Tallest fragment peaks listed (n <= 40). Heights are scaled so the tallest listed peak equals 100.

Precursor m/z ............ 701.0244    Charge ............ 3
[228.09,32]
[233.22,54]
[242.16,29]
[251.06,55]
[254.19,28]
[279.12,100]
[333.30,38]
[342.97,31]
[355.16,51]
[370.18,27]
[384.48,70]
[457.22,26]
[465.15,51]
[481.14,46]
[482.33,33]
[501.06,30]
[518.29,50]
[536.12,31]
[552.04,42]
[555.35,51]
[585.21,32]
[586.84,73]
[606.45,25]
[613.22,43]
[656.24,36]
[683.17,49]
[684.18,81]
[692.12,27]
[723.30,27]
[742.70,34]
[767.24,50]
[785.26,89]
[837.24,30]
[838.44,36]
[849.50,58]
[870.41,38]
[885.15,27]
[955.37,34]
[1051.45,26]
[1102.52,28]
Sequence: RPTGSNATITFSNHVNAWK
Confidence in the match: 99%
Molecular formula: C92H141N29O28; Monoisotopic mass: 2100.0501 Da; Precursor error: +0.6 ppm; Explained intensity: 35%; Bonds covered: 11 of 18; Order not shown by the fragments: R1-P2, G4-N6, I9-T10, S12-H14, W18-K19
Interpreted peaks: b2 at 254.19 | y2 at 333.30 | b3 at 355.16 | y4 at 518.29 | y9^2 at 552.04 | b6 at 613.22 | b7 at 684.18 | b14^2 at 742.70 | b8 at 785.26 | b16^2 at 849.50 | b17^2 at 885.15 | y8 at 955.37 | y9 at 1102.52

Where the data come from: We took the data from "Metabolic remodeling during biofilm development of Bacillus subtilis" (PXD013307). The analysed material came from Bacillus subtilis subsp. subtilis NCIB 3610 = ATCC 6051 = DSM 10. The digestion used trypsin. The data were collected using HCD fragmentation. Fragment masses are of low resolution, good to about 0.5 m/z.